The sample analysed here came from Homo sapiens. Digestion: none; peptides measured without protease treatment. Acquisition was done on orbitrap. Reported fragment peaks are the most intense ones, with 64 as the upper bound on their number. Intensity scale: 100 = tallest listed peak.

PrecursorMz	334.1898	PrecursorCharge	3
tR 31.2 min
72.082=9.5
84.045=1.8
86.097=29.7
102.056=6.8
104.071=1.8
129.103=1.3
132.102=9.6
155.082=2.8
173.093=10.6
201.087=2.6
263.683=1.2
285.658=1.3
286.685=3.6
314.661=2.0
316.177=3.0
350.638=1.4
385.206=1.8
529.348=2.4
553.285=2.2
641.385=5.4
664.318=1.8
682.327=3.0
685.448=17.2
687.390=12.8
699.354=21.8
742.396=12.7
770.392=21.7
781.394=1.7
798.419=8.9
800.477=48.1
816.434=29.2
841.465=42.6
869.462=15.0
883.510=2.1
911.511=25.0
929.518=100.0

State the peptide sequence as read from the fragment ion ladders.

The precursor, m/z 334.1898 with charge state 3+, has neutral mass 999.548 Da.

With water plus a proton (19.018) as the starting point, the y ladder from the C-terminus reads:
y1 132.102: +113.084 = L/I
y? 529.348: +397.246 = an unassigned stretch
y? 685.448: +156.100 = R
y? 800.477: +115.029 = D
y? 929.518: +129.041 = E
From the final y ion to the full peptide (MH+): 71.04 = A

b series, N-terminal end first, starting from the mass of a proton (1.007):
b2 201.087: +200.080 = a mass that would fit A + E, or C + P
b? 699.354: +498.267 = an unassigned stretch
b? 770.392: +71.038 = A
b? 869.462: +99.070 = V
Last b -> MH+ - H2O (whole peptide): 113.08 = L/I

b 699.354 plus y 529.348 differs from the neutral mass plus two protons by 227.14 = a mass that would fit A + R, or L/I + N, or Q + V

The steps fix AEDR[227.14 Da]AVL, where a mass stands for residues that they leave open. L is written for L/I.

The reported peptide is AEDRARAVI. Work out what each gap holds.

227.14 = AR (calculated 227.138)
Calculated mass 999.546 Da; observed 999.548 Da.

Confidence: high
Ions assigned: imm. V (72.082) | imm. E-18 (84.045) | imm. L/I (86.097) | imm. E (102.056) | y1 (132.102) | a2 (173.093) | b2 (201.087) | y5 (529.348) | b6-17 (682.327) | y6 (685.448) | b6 (699.354) | a7 (742.396) | b7 (770.392) | y7 (800.477) | a8 (841.465) | b8 (869.462) | y8-18 (911.511) | y8 (929.518)